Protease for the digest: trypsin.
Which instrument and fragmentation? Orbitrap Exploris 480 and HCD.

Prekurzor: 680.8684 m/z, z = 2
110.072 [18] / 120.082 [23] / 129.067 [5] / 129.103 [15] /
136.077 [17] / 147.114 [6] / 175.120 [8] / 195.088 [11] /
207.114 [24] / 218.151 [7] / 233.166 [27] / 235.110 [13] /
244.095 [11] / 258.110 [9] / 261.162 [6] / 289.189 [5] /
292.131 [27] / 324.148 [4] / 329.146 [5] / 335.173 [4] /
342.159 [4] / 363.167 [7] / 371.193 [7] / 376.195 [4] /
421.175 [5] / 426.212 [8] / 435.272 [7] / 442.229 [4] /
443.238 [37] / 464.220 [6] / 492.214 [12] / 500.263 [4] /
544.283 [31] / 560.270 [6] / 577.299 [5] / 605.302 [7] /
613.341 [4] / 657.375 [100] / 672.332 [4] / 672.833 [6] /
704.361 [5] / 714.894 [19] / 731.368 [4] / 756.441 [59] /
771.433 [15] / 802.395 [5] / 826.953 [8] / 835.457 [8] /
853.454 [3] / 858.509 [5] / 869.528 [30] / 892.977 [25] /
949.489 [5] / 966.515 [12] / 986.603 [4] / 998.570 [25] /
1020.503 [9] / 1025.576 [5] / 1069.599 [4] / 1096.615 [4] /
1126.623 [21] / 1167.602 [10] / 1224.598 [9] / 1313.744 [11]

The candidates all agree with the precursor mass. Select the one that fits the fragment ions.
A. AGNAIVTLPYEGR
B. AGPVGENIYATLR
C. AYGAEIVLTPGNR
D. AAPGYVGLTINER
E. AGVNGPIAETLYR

The answer is AYGAEIVLTPGNR, option C.

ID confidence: 0.99
Matched peaks: internal-GA 129.067, Imm-Y 136.077, y1 175.120, a2 207.114, b2 235.110, internal-GAE 258.110, b3 292.131, a4 335.173, b4 363.167, internal-GAEI 371.193, internal-YGAE 421.175, y4-NH3 426.212, y8++ 435.272, y4 443.238, a5 464.220, b5 492.214, y5 544.283, a6 577.299, b6 605.302, y6 657.375, b7 704.361, y7 756.441, y8 869.528, y9 998.570, y10 1069.599, y11 1126.623
Another precursor seems to contribute: HGFAFAGQNAWR (2+), giving b2 195.088, b3 342.159, y6 731.368, y9 1020.503, y11 1224.598